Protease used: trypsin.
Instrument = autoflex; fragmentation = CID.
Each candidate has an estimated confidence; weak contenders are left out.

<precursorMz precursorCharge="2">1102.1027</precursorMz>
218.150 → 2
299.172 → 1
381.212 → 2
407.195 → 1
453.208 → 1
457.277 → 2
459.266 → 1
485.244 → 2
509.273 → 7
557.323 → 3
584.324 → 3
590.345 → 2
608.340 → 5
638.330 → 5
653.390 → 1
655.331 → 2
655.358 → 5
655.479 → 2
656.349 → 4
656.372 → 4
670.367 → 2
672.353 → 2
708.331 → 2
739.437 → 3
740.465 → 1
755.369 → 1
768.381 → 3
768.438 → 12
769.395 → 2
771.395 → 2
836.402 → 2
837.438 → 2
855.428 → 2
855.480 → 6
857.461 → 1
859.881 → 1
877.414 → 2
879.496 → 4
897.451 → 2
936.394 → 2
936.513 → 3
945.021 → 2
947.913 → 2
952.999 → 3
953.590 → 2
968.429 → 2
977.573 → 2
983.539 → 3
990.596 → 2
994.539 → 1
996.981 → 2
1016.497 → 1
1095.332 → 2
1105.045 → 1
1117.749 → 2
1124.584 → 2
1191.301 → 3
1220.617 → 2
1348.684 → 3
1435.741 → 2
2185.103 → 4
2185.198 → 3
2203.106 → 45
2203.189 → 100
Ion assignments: 218.150 (y2) | 381.212 (y3) | 509.273 (y4) | 608.340 (y5) | 879.496 (y8) | 936.513 (y9) | 1435.741 (y16) | 952.999 (y20^2) | 299.172 (b3) | 485.244 (b4) | 584.324 (b5) | 655.358 (b6) | 768.438 (b7) | 855.480 (b8) | 983.539 (b10) | 638.330 (b6-NH3) | 2203.189 (precursor)
Best candidate: IGQWVAISGAGGGLGSLAVQYAK (confidence 0.99)
Modifications: none
Formula: C100H159N27O29
Mass error: +5.1 ppm
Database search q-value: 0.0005
Precursor neutral mass: 2202.191 Da